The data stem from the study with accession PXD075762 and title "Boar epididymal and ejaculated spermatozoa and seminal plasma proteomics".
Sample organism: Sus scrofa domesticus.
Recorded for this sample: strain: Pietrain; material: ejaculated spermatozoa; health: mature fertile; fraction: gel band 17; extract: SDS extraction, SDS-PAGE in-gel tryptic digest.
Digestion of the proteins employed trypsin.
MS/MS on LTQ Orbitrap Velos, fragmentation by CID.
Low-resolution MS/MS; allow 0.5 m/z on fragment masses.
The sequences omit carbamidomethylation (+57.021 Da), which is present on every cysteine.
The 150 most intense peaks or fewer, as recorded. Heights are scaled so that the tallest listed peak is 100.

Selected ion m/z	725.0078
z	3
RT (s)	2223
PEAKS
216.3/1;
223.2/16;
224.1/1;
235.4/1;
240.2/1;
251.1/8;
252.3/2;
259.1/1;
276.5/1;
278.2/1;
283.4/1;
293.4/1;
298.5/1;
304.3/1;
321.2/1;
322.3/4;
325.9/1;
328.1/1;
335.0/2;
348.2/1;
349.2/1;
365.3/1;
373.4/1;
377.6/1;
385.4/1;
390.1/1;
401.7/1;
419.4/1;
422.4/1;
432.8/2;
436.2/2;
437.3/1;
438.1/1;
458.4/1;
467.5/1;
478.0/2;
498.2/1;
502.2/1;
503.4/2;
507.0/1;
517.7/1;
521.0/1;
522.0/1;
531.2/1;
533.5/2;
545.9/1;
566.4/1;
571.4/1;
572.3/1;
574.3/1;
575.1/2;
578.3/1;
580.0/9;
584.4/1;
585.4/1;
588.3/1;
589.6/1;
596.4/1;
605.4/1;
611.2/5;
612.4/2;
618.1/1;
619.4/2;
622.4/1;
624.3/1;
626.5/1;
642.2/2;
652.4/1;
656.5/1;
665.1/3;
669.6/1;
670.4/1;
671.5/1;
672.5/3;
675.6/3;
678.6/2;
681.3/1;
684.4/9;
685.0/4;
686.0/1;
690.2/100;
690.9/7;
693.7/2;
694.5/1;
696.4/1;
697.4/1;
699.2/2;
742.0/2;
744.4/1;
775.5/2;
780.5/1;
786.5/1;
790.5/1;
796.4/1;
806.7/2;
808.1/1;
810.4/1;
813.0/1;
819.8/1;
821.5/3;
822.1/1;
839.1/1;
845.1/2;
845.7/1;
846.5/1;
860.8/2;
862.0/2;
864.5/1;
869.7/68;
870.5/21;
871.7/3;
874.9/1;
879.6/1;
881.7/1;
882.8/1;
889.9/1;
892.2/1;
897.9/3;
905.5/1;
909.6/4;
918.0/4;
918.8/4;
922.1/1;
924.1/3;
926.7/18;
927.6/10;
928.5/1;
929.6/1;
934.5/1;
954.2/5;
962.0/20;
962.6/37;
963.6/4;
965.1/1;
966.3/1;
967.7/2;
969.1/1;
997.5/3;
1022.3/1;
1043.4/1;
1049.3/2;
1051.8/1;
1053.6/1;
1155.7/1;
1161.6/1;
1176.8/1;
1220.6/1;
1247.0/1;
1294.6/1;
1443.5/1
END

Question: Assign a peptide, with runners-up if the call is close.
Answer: SYANPCIFCSEKLGRNEK, 0.95

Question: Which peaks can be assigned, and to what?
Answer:
mz,ion
611.2,y10++
684.4,y11++
869.7,y14++
580.0,y14+++
926.7,y15++
962.0,y16++
251.1,b2
322.3,b3
690.2,y17-H2O+++
223.2,a2

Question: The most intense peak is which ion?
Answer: m/z 690.2 is assigned as y17-H2O+++, that is, the last 17 residues (YANPCIFCSEKLGRNEK), charge 3+ after loss of water.

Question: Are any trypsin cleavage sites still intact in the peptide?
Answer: Yes, 2; the enzyme did not cut after K12 and R15.